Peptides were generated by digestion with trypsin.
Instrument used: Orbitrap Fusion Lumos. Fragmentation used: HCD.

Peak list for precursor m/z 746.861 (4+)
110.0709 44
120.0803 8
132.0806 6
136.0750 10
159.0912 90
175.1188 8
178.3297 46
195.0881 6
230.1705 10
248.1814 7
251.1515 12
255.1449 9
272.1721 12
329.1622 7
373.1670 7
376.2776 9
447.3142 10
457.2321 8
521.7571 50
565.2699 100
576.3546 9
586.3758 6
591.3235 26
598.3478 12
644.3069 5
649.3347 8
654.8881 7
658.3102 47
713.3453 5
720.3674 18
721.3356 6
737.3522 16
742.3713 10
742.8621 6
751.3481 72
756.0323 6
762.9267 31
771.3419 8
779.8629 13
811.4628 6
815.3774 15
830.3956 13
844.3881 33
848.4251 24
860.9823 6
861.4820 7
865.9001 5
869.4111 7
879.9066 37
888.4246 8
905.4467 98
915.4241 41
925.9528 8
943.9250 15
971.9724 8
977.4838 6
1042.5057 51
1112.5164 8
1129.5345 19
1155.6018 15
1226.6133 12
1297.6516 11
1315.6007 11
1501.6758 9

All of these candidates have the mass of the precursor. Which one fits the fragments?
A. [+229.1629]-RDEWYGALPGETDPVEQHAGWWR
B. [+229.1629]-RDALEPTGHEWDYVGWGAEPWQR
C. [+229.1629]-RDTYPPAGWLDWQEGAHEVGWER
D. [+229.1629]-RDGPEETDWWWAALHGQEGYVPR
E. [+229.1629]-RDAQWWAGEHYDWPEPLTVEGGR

D, i.e. [+229.1629]-RDGPEETDWWWAALHGQEGYVPR.

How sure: 0.99
Marked peaks: y1 (175.12), y2 (272.17), y5 (591.32), y6 (720.37), y7 (848.43), y8 (905.45), y9 (1042.51), y9^2 (521.76), y12^2 (649.33), y13^2 (742.37), b2^2 (251.15), b6^2 (457.23), b8 (1129.53), b8^2 (565.27), b9 (1315.60), b9^2 (658.31), b10^2 (751.35), b11^2 (844.39), b12^2 (879.91), b13^2 (915.42), b14^2 (971.97), y2-NH3 (255.14), y8-NH3 (888.42), internal HG (195.09), internal WAA (329.16), internal WW (373.17), immonium H (110.07), immonium Y (136.08), immonium W (159.09), cleaved tag (230.17)